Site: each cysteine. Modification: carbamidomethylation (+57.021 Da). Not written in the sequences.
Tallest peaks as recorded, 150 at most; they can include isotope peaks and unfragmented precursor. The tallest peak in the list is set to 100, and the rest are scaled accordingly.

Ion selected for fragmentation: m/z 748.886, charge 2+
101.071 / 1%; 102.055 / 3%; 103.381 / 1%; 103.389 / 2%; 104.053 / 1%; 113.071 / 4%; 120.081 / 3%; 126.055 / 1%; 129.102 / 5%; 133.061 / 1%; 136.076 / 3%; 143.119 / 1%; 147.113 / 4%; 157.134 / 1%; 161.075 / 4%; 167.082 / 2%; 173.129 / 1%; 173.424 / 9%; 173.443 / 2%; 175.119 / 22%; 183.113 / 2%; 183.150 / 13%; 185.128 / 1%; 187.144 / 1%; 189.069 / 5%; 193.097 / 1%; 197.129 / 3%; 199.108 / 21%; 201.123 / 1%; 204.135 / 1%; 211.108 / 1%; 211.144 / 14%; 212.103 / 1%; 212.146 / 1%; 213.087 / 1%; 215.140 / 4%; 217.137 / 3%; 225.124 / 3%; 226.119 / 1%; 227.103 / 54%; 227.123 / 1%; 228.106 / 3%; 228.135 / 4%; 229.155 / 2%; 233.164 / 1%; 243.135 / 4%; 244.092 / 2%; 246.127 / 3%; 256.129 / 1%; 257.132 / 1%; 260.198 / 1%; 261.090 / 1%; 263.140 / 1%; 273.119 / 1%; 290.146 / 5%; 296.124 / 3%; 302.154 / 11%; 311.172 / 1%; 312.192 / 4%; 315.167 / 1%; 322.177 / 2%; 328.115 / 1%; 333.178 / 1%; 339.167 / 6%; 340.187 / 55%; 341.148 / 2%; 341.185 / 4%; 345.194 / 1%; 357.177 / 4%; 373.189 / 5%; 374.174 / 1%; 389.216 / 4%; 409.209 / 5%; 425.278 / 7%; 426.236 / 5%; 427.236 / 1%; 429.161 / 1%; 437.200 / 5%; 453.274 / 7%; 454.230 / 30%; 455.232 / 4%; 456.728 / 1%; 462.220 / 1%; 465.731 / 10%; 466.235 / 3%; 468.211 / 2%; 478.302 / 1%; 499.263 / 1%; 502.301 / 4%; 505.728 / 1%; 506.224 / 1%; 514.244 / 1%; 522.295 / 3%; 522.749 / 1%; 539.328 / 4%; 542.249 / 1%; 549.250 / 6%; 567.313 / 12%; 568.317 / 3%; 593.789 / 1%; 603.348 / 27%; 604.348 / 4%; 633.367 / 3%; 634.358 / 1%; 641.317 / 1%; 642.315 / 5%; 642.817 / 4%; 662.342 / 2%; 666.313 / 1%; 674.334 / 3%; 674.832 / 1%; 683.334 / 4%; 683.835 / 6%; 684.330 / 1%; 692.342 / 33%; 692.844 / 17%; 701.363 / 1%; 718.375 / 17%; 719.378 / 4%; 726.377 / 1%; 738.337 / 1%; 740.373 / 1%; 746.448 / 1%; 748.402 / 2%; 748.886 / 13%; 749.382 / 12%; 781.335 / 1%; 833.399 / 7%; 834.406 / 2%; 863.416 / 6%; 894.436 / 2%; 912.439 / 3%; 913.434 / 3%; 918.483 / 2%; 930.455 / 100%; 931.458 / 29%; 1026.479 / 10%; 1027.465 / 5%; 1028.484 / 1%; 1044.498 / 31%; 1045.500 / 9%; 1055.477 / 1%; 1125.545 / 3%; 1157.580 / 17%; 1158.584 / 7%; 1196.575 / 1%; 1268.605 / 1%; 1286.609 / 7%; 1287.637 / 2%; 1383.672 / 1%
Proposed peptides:
- IPELNPDDTLVDR - almost certain
Mods: none
Monoisotopic mass: 1495.7518 Da
Intensity explained: 78%
Bond coverage: 12 of 12
Peak labels:
102.055	immonium E
175.119	y1
183.150	a2
187.144	internal TL-CO
197.129	internal TL-H2O
199.108	internal PE-CO
211.144	b2
212.103	internal NP
212.146	b2 isotope
213.087	internal PD
215.140	internal TL
225.124	internal EL-H2O
227.103	internal PE
228.106	internal PE isotope
228.135	internal LN
243.135	internal EL
273.119	y2-NH3
290.146	y2
312.192	a3
322.177	b3-H2O
328.115	internal PDD
339.167	internal ELN-H2O
340.187	b3
357.177	internal ELN
389.216	y3
425.278	a4
429.161	internal PDDT
453.274	b4
454.230	internal PELN
455.232	internal PELN isotope
456.728	y8-H2O 2+
465.731	y8 2+
466.235	y8 2+ isotope
502.301	y4
514.244	y9-NH3 2+
522.749	y9 2+
542.249	internal PDDTL
567.313	b5
568.317	b5 isotope
603.348	y5
604.348	y5 isotope
641.317	internal PDDTLV
666.313	internal PELNPD
683.334	y12-H2O 2+
683.835	y12-NH3 2+
684.330	y12-NH3 2+ isotope
692.342	y12 2+
692.844	y12 2+ isotope
718.375	y6
719.378	y6 isotope
740.373	prec-NH3 2+
748.886	prec 2+
749.382	prec 2+ isotope
833.399	y7
834.406	y7 isotope
912.439	y8-H2O
930.455	y8
931.458	y8 isotope
1026.479	y9-H2O
1027.465	y9-NH3
1044.498	y9
1045.500	y9 isotope
1157.580	y10
1158.584	y10 isotope
1268.605	y11-H2O
1383.672	y12

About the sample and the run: The sample was taken from Arabidopsis thaliana. Conditions of this sample: strain: T87 cell line; material: cultured cells; genotype: stably expressing 3xFLAG-10xHis-NRPE1 and GFP; extract: anti-FLAG affinity purified Pol V complex; medium: JPL3 medium. Peptides were generated by digestion with trypsin. MS2 spectra: HCD, acquired on Q Exactive.